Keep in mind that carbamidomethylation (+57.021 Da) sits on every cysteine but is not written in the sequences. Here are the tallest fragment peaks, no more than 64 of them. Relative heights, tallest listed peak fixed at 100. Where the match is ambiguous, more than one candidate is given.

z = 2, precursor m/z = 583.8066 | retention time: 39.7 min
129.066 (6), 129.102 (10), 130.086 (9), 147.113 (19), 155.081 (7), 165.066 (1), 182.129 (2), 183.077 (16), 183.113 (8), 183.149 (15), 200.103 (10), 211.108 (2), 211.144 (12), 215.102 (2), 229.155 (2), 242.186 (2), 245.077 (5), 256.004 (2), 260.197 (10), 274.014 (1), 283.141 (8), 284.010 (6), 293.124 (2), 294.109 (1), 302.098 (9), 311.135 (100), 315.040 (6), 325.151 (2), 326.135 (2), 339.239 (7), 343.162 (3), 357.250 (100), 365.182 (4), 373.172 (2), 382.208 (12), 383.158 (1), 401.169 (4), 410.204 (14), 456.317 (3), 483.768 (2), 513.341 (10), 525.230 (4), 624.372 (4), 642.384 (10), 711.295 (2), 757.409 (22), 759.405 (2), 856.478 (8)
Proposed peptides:
1) (pyro)-QAQVDEGVPLK (firm, 99%)
Modifications: cyclisation to pyroglutamate on the N-terminus | Precursor mass error: +0.6 ppm | Explained intensity: 90% | Protein: ERI1 exoribonuclease 2 (ERI2, A8K979) | Order taken from the database: Q1-A2
Assigned peaks: b3 (311.135) | y3 (357.250) | y7 (757.409) | y1 (147.113) | b2 (183.077) | int PL-CO (183.149) | b4 (410.204) | int PL (211.144) | a4 (382.208) | y6 (642.384) | int AQ (200.103) | y2 (260.197) | y5 (513.341) | y1-H2O (129.102) | y1-NH3 (130.086) | int DEG (302.098) | a3 (283.141) | y8 (856.478) | a2 (155.081) | y3-H2O (339.239) | int DE (245.077) | b5 (525.230) | y6-H2O (624.372) | int VDEG (401.169) | int QVD (343.162) | y4 (456.317) | y9-H2O^2 (483.768) | int VD (215.102) | y2-H2O (242.186) | b3-H2O (293.124) | b7 (711.295) | b2-H2O (165.066) | b3-NH3 (294.109)

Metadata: The specimen is from Homo sapiens. The enzyme used for digestion was trypsin. Method used for fragmentation: HCD.